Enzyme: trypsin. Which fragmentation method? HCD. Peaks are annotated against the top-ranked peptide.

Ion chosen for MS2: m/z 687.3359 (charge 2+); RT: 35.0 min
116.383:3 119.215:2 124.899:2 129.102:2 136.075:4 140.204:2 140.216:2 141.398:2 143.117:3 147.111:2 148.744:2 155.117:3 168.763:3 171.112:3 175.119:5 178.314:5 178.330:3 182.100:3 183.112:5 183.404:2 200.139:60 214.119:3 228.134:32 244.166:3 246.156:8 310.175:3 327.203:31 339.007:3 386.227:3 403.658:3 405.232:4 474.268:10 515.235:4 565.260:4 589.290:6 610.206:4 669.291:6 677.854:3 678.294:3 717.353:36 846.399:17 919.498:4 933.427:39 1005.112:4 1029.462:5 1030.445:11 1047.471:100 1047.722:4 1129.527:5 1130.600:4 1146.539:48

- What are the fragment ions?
  1047.471 y10, 200.139 a2, 1146.539 y11, 933.427 y9, 717.353 y7, 228.134 b2, 327.203 b3, 846.399 y8, 1030.445 y10-NH3, 474.268 y4, 246.156 y2, 589.290 y5, 1029.462 y10-H2O, 175.119 y1, 515.235 y10-H2O^2+, 565.260 y11-NH3^2+, 214.119 int VN, 310.175 b3-NH3

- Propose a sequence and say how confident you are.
  NLVNSEGADVEAR, 99%

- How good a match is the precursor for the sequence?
  The calculated m/z comes out at 687.3364, for an error of -0.7 ppm.

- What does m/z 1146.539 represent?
  mz=1146.539; ion=y11; description=the last 11 residues (VNSEGADVEAR), charge 1+

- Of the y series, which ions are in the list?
  y1, y2, y4, y5, y7, y8, y9, y10 and y11.

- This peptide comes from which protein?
  Sodium/hydrogen exchanger (FGENESH: predicted gene_13.28, A0A0K3CNS7, Rhodotorula toruloides), residues 470 to 482.